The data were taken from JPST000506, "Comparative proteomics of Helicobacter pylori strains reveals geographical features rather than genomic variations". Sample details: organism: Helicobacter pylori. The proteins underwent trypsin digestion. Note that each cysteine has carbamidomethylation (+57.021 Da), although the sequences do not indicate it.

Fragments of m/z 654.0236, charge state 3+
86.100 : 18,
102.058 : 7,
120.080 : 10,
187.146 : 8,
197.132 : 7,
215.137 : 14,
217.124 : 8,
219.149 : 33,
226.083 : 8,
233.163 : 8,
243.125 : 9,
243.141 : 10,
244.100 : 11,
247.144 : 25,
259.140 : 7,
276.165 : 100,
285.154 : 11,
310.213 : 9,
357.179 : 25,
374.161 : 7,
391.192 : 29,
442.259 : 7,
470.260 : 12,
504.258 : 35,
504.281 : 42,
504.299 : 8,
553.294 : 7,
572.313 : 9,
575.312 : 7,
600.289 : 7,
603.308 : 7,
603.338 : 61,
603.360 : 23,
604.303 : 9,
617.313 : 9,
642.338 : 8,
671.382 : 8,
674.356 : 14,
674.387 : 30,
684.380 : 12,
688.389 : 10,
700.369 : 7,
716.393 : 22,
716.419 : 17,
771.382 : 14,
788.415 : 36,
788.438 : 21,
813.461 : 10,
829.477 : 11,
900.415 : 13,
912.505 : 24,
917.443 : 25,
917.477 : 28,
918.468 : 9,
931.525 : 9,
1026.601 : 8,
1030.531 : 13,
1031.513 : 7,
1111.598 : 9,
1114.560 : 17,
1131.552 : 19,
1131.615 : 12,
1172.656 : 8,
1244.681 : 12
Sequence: VFLENILTLENAVLDTR
Probability: 99%
PTMs: none
Share of listed intensity explained: 57%
Backbone bonds with an ion: 11 of 16
Order taken from the database: V1-F2, L3-N5, T8-L9, T16-R17
Peak identities:
- 120.080: Imm-F
- 215.137: internal LT
- 219.149: a2
- 247.144: b2
- 259.140: y2-17
- 276.165: y2
- 285.154: internal NAV
- 357.179: internal LEN
- 374.161: y3-17
- 391.192: y3
- 470.260: internal LENI
- 504.281: y4
- 603.308: b5
- 603.338: y5
- 674.387: y6
- 716.393: b6
- 788.415: y7
- 829.477: b7
- 912.505: b8-18
- 917.477: y8
- 1026.601: b9-17
- 1114.560: y10-17
- 1131.615: y10
- 1172.656: b10
- 1244.681: y11